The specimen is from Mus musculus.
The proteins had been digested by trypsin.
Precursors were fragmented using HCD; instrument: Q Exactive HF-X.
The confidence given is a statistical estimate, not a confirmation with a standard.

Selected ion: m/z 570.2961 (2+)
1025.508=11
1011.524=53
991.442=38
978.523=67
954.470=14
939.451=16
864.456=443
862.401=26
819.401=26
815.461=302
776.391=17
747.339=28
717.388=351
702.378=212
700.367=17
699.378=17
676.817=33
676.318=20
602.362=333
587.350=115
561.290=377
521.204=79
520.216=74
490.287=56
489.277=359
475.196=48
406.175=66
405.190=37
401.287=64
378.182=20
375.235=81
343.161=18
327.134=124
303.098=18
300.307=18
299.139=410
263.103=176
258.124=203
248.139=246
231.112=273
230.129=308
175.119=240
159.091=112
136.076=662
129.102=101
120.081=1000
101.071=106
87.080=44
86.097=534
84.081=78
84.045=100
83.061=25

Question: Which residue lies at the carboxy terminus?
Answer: R, arginine.

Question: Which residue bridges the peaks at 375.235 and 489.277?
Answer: The observed gap, 114.042, agrees with the residue mass of asparagine (N), 114.043.

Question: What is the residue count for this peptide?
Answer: Length: 9 residues.

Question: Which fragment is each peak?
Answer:
175.119 → y1 +R
375.235 → y3 +IS
489.277 → y4 +N
602.362 → y5 +I
717.388 → y6 +D
864.456 → y7 +F
1011.524 → y8 +F
699.378 → y6-H2O
700.367 → y6-NH3
258.124 → b2-H2O
405.190 → b3-H2O
406.175 → b3-NH3
520.216 → b4-H2O
521.204 → b4-NH3
747.339 → b6-H2O
101.071 → a1
248.139 → a2
561.290 → prec-H2O++
263.103 → internal FD
343.161 → internal DIN
84.045 → Q-NH3 immonium
86.097 → L/I immonium
120.081 → F immonium

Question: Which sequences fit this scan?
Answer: QFFDINISR
Confidence: 0.99

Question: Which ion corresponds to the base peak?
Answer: The identity of the m/z 120.081 peak is F immonium: the immonium ion of phenylalanine.

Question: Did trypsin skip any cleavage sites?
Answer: Count: 0.

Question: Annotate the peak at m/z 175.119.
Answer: Assignment for m/z 175.119: y1, i.e. the last residue (R), charge 1+.